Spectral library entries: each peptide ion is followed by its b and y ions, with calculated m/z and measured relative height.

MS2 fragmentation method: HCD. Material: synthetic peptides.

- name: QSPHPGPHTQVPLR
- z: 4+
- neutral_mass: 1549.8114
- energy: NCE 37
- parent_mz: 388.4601
1) 175.119|74 y1
2) 193.132|14 y3 2+
3) 274.135|11 b5 2+
4) 288.203|21 y2
5) 385.256|100 y3
6) 425.748|10 y7 2+
7) 470.225|2 b9 2+
8) 474.275|2 y8 2+
9) 484.324|23 y4
10) 502.785|6 y9 2+
11) 551.312|9 y10 2+
12) 612.383|16 y5
13) 713.430|30 y6
14) 850.489|9 y7
15) 1004.564|6 y9

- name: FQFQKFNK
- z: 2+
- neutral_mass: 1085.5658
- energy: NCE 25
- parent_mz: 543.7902
1) 147.113|11 y1
2) 261.156|9 y2
3) 276.134|70 b2
4) 406.227|6 y6 2+
5) 408.224|10 y3
6) 423.203|7 b3
7) 470.256|21 y7 2+
8) 536.319|11 y4
9) 551.261|4 b4
10) 664.378|15 y5
11) 679.356|3 b5
12) 811.446|100 y6
13) 826.425|6 b6
14) 939.505|3 y7
15) 940.468|10 b7

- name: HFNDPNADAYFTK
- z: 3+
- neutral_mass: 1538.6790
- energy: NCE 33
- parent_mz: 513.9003
1) 147.113|17 y1
2) 248.160|21 y2
3) 279.650|1 y4 2+
4) 285.135|25 b2
5) 306.132|2 b5 2+
6) 315.168|1 y5 2+
7) 363.154|3 b6 2+
8) 395.229|19 y3
9) 398.672|3 b7 2+
10) 399.178|9 b3
11) 514.204|100 b4
12) 558.292|17 y4
13) 611.257|8 b5
14) 629.329|27 y5
15) 725.300|15 b6
16) 744.356|22 y6
17) 815.393|22 y7
18) 911.364|1 b8
19) 929.436|4 y8
20) 982.401|1 b9

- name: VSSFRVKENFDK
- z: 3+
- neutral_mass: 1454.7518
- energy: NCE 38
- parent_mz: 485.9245
1) 147.113|90 y1
2) 187.108|20 b2
3) 262.140|91 y2
4) 409.208|39 y3
5) 518.283|6 y8 2+
6) 523.251|25 y4
7) 577.309|22 b5
8) 591.817|8 y9 2+
9) 635.333|35 y10 2+
10) 652.294|19 y5
11) 678.849|100 y11 2+
12) 780.389|10 y6
13) 804.473|2 b7
14) 879.457|8 y7
15) 1035.558|3 y8
16) 1182.627|2 y9

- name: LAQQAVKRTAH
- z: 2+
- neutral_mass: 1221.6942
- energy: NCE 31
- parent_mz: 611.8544
1) 156.077|12 y1
2) 185.128|3 b2
3) 227.114|2 y2
4) 313.187|3 b3
5) 328.162|1 y3
6) 455.764|2 y8 2+
7) 484.263|3 y4
8) 512.283|2 b5
9) 519.794|8 y9 2+
10) 534.320|2 b10 2+
11) 555.312|8 y10 2+
12) 611.351|6 b6
13) 612.358|100 y5
14) 711.426|4 y6
15) 782.463|8 y7
16) 895.547|1 b8
17) 910.522|6 y8
18) 1038.580|1 y9
19) 1067.632|6 b10

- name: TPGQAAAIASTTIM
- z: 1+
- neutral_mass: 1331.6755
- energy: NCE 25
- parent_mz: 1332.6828
1) 384.188|5 b4
2) 455.225|9 b5
3) 526.262|14 b6
4) 552.270|3 y5
5) 597.299|48 b7
6) 710.383|100 b8
7) 736.391|6 y7
8) 781.420|64 b9
9) 868.452|22 b10
10) 949.502|4 y10
11) 969.500|19 b11
12) 1070.548|25 b12
13) 1134.582|6 y12
14) 1183.632|40 b13
15) 1231.635|4 y13

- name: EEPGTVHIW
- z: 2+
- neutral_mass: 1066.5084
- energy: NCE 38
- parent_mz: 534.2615
1) 205.097|100 y1
2) 259.092|32 b2
3) 318.181|35 y2
4) 405.219|72 y7 2+
5) 455.240|75 y3
6) 554.309|16 y4
7) 655.356|13 y5
8) 712.378|70 y6
9) 809.430|65 y7